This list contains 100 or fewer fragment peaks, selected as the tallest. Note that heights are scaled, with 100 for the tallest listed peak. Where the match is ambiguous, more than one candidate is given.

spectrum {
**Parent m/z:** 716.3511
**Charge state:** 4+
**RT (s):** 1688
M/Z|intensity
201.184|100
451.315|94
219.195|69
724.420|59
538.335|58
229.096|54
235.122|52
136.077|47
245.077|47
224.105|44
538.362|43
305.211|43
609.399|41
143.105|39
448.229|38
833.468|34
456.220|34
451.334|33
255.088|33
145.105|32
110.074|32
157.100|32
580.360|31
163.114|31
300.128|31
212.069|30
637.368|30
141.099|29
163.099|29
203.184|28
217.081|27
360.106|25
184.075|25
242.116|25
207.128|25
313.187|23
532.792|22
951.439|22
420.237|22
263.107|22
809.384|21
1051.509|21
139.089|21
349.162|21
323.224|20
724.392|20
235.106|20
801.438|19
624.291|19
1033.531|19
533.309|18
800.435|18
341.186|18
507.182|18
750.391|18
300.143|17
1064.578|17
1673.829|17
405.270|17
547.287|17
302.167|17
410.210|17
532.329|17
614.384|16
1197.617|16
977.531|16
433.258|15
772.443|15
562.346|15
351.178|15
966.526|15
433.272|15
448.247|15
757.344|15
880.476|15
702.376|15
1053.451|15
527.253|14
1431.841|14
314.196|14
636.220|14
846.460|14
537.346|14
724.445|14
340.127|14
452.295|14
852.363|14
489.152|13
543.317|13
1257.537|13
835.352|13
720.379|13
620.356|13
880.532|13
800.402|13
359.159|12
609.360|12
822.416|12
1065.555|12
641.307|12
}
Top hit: NNAGFPHNVVFDEDEIPSGVDASK(+304.21) 0.90
Modifications: an iTRAQ 8-plex tag on K24 | Theoretical neutral mass: 2861.3775 Da | Precursor mass error: -0.8 ppm | Matched intensity: 21% | Bond coverage: 8 of 23 | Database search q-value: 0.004 | Precursor neutral mass: 2861.375 Da | Order not fixed by the main ion series: G4-N8, V10-I16, P17-V20, D21-A22
Interpreted peaks:
451.315	y1
724.420	y4
538.335	y2
229.096	b2
305.211	cleaved tag
110.074	imm(H)
300.128	b3
212.069	b2-NH3
532.792	y8^2
951.439	b9
1064.578	y8
702.376	y11-H2O^2
340.127	b4-NH3
852.363	b8
835.352	b8-NH3

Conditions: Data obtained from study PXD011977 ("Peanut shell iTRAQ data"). Sample species: Arachis hypogaea. Experimental condition: run type: fraction series; material: shell; extract: high-pH reversed-phase peptide fraction; itraq channels: mixed treatment conditions. Protease used: trypsin. The instrument was TripleTOF 5600.